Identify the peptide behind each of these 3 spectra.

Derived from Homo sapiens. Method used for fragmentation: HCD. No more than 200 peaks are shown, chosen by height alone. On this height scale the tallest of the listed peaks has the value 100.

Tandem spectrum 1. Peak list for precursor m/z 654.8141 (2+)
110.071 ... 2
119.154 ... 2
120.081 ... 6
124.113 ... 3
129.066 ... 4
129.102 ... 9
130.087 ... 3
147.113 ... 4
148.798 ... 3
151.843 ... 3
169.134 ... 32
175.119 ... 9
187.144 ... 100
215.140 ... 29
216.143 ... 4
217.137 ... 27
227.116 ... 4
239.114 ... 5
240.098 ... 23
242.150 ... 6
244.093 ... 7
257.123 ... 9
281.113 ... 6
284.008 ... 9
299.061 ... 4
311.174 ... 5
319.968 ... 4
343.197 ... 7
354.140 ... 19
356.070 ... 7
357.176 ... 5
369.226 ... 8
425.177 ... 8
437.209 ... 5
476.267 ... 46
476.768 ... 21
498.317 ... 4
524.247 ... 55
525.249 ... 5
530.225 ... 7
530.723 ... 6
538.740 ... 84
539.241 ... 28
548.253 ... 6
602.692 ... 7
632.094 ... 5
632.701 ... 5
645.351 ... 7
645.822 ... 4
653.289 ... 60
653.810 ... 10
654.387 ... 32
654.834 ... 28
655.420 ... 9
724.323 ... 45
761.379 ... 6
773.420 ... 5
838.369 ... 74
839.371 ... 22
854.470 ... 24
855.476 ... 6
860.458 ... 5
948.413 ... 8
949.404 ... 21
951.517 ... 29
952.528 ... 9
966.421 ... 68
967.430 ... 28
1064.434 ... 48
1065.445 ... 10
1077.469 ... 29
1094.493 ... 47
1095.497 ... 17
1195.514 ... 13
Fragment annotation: Imm-F (120.081); a2 (187.144); b2 (215.140); b2 13C (216.143); internal LQ (242.150); internal QQ (257.123); y2 (281.113); b3 (343.197); y3 (437.209); y4 (524.247); y4 13C (525.249); y9-H2O 2+ (538.740); y9-H2O 2+ 13C (539.241); y6 (724.323); y7 (838.369); y7 13C (839.371); y8-H2O (948.413); y8-NH3 (949.404); y8 (966.421); y8 13C (967.430); y9-NH3 (1077.469); y9 (1094.493); y9 13C (1095.497)
Leading candidate: TLQQNAESRFN(deam)
ID confidence: 99%
Not ruled out: none in contention
Elemental formula: C54H85N17O21; Mass error: +2.3 ppm; Protein: BAG family molecular chaperone regulator 2 (BAG2, O95816); Residues: 201-211

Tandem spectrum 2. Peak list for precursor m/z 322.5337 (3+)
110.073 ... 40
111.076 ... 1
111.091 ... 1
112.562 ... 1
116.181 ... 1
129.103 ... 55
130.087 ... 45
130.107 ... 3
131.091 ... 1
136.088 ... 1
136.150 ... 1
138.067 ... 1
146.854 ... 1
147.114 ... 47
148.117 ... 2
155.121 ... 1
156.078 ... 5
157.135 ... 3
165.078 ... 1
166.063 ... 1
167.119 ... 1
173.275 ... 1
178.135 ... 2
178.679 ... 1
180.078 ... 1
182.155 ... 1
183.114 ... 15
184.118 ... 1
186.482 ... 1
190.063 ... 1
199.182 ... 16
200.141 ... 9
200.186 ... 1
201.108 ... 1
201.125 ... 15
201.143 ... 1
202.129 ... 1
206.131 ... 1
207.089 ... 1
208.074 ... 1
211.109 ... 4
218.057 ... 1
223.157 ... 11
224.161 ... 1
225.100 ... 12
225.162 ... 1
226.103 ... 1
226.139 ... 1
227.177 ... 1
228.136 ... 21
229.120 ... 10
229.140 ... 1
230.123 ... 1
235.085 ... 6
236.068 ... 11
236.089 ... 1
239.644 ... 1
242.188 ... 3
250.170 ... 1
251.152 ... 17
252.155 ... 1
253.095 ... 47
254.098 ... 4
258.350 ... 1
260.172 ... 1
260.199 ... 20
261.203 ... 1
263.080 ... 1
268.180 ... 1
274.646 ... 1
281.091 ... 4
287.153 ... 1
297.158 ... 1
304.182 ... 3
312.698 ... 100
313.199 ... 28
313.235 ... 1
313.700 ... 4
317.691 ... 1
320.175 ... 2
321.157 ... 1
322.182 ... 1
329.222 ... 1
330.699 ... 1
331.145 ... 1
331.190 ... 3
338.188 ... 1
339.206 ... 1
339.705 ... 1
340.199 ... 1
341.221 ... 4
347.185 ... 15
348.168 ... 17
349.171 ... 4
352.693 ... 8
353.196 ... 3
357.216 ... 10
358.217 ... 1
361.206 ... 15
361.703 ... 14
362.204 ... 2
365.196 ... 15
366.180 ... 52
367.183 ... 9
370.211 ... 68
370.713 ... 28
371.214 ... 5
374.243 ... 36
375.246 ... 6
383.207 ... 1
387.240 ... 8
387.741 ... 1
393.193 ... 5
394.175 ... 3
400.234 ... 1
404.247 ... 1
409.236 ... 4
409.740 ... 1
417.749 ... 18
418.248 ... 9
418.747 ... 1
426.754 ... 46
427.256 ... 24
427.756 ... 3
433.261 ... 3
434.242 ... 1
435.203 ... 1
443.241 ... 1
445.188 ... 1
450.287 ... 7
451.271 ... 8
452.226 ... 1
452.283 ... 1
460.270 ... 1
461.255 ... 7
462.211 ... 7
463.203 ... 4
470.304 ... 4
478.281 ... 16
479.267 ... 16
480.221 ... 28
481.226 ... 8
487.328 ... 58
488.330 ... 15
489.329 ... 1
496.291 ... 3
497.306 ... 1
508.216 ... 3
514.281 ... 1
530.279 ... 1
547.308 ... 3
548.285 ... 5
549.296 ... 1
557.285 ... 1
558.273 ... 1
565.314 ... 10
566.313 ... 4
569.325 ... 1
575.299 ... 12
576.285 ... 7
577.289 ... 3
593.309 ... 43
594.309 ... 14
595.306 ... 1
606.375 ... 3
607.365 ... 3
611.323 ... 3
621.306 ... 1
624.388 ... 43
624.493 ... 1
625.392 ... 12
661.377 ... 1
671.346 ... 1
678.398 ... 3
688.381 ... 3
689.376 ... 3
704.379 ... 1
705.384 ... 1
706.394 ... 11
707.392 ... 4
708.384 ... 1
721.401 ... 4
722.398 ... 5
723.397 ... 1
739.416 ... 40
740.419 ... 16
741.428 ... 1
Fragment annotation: Imm-H (110.073); Imm-H 13C (111.076); y1-H2O (129.103); y1-NH3 (130.087); y1-H2O 13C (130.107); y1-NH3 13C (131.091); y1 (147.114); y1 13C (148.117); a2 (199.182); internal LN-CO (200.141); a2 13C (200.186); internal LD-CO (201.125); internal LD-CO 13C (202.129); internal HL-CO (223.157); internal HL-CO 13C (224.161); internal DH-CO (225.100); internal DH-CO 13C (226.103); b2 (227.177); internal LN (228.136); internal LD (229.120); internal LN 13C (229.140); internal LD 13C (230.123); y2-H2O (242.188); internal HL (251.152); internal HL 13C (252.155); internal DH (253.095); internal DH 13C (254.098); y2 (260.199); y2 13C (261.203); y5-NH3 2+ (304.182); y5 2+ (312.698); y5 2+ 13C (313.199); y5 2+ 13C2 (313.700); internal LNL (341.221); y3-NH3 (357.216); y3-NH3 13C (358.217); y6-H2O 2+ (361.206); internal HLN (365.196); internal LDH (366.180); internal LDH 13C (367.183); y6 2+ (370.211); y6 2+ 13C (370.713); y6 2+ 13C2 (371.214); y3 (374.243); y3 13C (375.246); y7-H2O 2+ (417.749); y7-H2O 2+ 13C (418.248); y7-H2O 2+ 13C2 (418.747); y7 2+ (426.754); y7 2+ 13C (427.256); y7 2+ 13C2 (427.756); a4 (451.271); b4-H2O (461.255); y4-NH3 (470.304); internal HLNL (478.281); b4 (479.267); internal DHLN (480.221); internal DHLN 13C (481.226); y4 (487.328); y4 13C (488.330); y4 13C2 (489.329); y5-NH3 (607.365); y5 (624.388); y5 13C (625.392); a6 (678.398); b6-H2O (688.381); b6 (706.394); b6 13C (707.392); y6-H2O (721.401); y6 (739.416); y6 13C (740.419); y6 13C2 (741.428)
Leading candidate: ILDHLNLK
ID confidence: 99%
Not ruled out: none in contention
Elemental formula: C44H76N12O12; Mass error: +9.0 ppm; Protein: Zinc finger and BTB domain-containing protein 39 (ZBTB39, O15060); Residues: 471-478

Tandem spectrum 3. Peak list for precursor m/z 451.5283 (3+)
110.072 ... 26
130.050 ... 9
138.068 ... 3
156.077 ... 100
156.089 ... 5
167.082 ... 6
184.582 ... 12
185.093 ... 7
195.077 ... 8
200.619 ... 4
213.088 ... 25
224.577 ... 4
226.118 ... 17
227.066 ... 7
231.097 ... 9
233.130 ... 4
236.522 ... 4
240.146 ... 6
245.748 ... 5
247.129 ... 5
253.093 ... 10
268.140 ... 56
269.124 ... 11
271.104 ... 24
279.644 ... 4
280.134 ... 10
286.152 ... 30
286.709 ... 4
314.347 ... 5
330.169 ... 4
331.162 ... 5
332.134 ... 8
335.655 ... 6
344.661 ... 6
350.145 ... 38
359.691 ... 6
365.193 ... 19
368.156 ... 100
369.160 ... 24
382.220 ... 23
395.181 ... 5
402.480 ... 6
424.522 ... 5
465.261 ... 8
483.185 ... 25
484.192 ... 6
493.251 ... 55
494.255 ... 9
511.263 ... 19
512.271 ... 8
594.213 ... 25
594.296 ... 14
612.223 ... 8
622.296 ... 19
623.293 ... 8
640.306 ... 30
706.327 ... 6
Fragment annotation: Imm-H (110.072); y1-H2O (138.068); y1 (156.077); y3 2+ (184.582); internal DP-CO (185.093); internal DP (213.088); internal PQ (226.118); internal ET (231.097); b4-H2O 2+ (247.129); y2-H2O (253.093); b2-H2O (268.140); b2-NH3 (269.124); y2 (271.104); b2 (286.152); y3-H2O (350.145); b3-H2O (365.193); y3 (368.156); y3 13C (369.160); internal RPQ (382.220); y4 (483.185); y4 13C (484.192); b4-H2O (493.251); b4-H2O 13C (494.255); b4 (511.263); b4 13C (512.271); y5-H2O (594.213); y5 (612.223); b5-H2O (622.296); b5-H2O 13C (623.293); b5 (640.306)
Leading candidate: ERPQETEDPDH
ID confidence: 99%
Not ruled out: none in contention
Elemental formula: C54H81N17O24; Mass error: -0.7 ppm; Protein: Thiamine-triphosphatase (THTPA, Q9BU02); Residues: 217-227